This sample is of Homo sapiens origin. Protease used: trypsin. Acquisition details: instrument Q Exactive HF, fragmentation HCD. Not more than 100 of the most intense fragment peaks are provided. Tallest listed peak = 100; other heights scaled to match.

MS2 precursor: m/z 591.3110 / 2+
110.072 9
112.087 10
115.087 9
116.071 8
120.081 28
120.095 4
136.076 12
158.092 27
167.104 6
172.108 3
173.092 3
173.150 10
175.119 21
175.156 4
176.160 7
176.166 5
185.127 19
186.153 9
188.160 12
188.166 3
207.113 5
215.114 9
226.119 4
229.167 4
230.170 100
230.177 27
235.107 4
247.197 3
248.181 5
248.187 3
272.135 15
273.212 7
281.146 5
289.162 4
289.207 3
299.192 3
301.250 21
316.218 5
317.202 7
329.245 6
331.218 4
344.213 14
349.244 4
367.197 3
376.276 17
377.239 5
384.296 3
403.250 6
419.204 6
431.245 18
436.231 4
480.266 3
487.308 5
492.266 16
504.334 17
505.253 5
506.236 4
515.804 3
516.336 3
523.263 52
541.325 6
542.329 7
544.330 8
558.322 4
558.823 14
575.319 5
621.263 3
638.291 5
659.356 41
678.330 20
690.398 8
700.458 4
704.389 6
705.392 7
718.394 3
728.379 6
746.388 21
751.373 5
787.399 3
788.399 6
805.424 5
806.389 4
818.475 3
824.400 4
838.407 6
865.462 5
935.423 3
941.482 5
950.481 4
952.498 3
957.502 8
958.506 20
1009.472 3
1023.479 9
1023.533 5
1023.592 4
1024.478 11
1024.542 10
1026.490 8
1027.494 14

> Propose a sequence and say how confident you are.
  [TMT6plex]-NSLDSFGGR (confidence 99%)

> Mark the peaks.
230.17 is intact tag; 523.26 is y5; 659.36 is b4; 120.08 is imm(F); 158.09 is y1-NH3; 746.39 is b5; 175.12 is y1; 431.25 is b2; 272.14 is y3-NH3; 344.21 is b1; 112.09 is imm(R-NH3); 215.11 is y2-NH3; 544.33 is b3; 403.25 is a2; 838.41 is y8; 728.38 is b5-H2O; 419.20 is y4-NH3; 751.37 is y7; 505.25 is y5-H2O; 316.22 is a1; 638.29 is y6; 506.24 is y5-NH3; 950.48 is b7; 436.23 is y4; 289.16 is y3; 516.34 is a3; 621.26 is y6-NH3; 718.39 is a5

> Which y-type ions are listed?
y1, y3, y4, y5, y6, y7 and y8.

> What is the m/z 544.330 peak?
The peak at m/z 544.330 is the ion b3, which here means the first 3 residues (NSL), charge 1+.